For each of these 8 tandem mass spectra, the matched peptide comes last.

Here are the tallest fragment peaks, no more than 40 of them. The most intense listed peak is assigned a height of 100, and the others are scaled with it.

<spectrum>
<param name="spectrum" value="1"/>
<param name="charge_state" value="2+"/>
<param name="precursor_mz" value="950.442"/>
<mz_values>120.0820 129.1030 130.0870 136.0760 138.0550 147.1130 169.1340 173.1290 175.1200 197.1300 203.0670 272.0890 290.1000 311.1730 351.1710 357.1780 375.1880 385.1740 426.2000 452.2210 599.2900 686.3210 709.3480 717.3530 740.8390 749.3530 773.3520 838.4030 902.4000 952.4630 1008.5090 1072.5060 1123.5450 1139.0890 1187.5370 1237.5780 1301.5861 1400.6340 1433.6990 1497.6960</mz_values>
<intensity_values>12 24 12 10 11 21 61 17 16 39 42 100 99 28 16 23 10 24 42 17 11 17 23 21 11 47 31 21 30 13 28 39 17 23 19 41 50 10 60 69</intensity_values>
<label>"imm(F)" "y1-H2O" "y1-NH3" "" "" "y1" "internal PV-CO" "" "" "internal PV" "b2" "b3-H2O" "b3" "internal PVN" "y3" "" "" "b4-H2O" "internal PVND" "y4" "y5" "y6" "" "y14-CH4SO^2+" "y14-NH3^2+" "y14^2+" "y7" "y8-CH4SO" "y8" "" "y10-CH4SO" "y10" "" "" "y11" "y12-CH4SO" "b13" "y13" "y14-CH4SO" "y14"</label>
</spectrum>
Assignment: SDSLPVNDGLESSFTGM(ox)K [99%]
Molecular formula: C79H126N20O32S; Calculated mass: 1898.8568 Da; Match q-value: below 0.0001

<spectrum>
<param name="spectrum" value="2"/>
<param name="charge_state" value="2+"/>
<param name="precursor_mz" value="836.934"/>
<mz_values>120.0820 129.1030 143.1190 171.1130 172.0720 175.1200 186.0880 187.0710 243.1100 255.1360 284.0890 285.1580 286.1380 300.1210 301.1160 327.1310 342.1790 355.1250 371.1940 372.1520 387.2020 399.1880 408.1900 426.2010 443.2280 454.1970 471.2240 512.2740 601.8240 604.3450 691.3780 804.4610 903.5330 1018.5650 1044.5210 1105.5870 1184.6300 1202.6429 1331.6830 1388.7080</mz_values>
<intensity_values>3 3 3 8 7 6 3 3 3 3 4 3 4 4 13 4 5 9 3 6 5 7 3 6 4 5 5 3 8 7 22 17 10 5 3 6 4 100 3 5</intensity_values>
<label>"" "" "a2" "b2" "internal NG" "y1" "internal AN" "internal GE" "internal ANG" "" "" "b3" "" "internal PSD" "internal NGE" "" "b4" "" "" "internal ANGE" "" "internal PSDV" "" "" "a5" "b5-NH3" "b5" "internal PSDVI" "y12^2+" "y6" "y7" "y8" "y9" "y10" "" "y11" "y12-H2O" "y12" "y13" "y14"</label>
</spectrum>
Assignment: VANGEPSDVISGGTITR [99%]
Molecular formula: C69H117N21O27; Calculated mass: 1671.8428 Da; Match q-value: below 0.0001

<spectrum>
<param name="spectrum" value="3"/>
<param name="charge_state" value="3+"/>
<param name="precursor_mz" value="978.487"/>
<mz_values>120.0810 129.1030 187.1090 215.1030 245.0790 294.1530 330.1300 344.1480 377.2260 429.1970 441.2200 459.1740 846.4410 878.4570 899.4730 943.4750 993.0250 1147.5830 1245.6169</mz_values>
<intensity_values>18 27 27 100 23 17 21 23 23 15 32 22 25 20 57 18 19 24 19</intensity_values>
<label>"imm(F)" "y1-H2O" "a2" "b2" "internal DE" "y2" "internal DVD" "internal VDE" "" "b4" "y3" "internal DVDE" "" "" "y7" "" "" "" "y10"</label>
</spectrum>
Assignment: VDVDELNTVAEEFKVQAM(ox)PTFIFM(ox)K [90%]
Molecular formula: C132H205N29O42S2; Calculated mass: 2932.4238 Da; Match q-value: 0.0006; Protein's organism: Arabidopsis thaliana

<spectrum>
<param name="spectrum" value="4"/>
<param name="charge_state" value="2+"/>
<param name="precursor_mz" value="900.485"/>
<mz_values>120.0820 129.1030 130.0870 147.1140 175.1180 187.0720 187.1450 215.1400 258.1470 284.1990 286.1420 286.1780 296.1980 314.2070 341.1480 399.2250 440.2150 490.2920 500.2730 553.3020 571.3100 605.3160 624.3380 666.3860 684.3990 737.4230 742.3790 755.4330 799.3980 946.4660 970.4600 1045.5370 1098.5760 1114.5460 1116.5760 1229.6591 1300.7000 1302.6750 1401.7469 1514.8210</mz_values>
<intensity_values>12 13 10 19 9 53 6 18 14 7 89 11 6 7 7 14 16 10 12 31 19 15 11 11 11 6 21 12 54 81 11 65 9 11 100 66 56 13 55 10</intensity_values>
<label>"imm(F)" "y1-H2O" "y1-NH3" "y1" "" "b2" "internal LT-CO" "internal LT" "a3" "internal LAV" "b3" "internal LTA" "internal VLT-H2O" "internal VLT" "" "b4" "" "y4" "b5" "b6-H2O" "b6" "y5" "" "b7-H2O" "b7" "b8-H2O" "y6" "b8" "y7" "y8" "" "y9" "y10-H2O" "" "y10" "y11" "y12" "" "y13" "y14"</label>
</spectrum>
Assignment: GEVLTALAVFGHDETLK [99%]
Molecular formula: C81H130N20O26; Calculated mass: 1798.9465 Da; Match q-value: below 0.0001

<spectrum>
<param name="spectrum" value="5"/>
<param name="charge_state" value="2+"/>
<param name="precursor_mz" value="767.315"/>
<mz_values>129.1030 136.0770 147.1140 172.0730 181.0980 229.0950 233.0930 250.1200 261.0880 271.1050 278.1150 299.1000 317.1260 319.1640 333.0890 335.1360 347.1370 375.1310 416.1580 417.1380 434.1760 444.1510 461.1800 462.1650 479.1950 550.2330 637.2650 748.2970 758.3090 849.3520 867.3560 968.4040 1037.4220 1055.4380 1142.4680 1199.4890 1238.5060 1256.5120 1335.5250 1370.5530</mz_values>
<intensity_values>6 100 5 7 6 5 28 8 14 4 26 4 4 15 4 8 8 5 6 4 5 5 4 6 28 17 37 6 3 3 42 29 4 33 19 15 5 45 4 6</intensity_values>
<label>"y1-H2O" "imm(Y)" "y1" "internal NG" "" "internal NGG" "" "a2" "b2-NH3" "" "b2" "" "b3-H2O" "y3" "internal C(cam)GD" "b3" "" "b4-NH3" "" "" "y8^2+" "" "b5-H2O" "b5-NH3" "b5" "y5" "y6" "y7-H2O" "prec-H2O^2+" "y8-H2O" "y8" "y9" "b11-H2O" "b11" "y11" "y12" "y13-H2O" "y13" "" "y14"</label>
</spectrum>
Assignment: YNGGSSTTESAC(cam)GDK [99%]
Molecular formula: C59H92N18O28S; Calculated mass: 1532.6049 Da; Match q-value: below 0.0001; Protein's organism: Arabidopsis thaliana

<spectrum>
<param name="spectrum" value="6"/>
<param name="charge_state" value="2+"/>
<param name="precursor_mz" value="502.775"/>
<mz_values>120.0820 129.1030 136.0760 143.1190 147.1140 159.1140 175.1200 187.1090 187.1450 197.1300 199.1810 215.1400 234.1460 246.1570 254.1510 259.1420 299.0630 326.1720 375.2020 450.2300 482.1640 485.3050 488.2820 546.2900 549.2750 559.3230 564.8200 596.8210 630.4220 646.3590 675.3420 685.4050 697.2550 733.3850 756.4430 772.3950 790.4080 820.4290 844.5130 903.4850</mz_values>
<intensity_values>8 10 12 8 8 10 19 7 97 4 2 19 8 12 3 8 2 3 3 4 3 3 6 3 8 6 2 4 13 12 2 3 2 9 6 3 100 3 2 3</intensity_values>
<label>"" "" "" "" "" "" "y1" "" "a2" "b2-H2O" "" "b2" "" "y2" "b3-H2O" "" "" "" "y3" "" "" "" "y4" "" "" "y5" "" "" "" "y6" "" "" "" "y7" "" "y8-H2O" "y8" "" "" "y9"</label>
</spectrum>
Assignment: TLGSSALEAR [99%]
Molecular formula: C41H73N13O16; Calculated mass: 1003.5298 Da; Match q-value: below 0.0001

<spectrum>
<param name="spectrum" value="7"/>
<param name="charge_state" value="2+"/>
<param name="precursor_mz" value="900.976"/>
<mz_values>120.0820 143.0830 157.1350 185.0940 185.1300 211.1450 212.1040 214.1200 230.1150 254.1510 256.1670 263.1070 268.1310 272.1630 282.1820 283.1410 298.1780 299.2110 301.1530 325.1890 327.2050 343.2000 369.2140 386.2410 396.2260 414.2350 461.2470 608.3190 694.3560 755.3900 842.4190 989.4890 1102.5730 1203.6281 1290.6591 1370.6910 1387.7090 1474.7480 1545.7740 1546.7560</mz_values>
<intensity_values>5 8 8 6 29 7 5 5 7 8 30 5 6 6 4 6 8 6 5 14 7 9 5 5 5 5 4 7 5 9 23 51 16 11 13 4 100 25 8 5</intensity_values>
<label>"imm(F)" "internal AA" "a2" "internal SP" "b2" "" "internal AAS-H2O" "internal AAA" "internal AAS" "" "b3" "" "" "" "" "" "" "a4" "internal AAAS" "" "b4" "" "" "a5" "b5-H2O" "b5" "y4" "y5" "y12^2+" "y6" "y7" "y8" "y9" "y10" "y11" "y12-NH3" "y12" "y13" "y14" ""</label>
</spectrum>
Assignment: LAAASPSTIFSFFNTAR [99%]
Molecular formula: C83H125N21O24; Calculated mass: 1799.9206 Da; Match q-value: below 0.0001

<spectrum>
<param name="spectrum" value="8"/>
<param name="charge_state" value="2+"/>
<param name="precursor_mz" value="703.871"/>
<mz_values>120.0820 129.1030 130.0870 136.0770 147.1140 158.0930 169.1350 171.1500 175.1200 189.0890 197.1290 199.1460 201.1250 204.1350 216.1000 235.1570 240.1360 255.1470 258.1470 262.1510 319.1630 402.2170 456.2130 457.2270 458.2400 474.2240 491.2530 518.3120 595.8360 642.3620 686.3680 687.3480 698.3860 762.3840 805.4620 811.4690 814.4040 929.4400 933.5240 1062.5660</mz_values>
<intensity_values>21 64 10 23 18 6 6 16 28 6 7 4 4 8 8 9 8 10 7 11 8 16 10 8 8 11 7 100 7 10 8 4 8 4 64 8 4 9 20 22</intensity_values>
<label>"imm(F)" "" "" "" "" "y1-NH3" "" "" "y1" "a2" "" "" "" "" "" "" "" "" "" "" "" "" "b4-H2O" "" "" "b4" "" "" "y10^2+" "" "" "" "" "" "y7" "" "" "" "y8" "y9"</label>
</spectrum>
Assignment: SEKEQPAITTFR [90%]
Molecular formula: C61H99N17O21; Calculated mass: 1405.7201 Da; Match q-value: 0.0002

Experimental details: organism=Arabidopsis thaliana. Proteins were subjected to digestion with trypsin. The mass spectrometer used for acquisition was Q Exactive.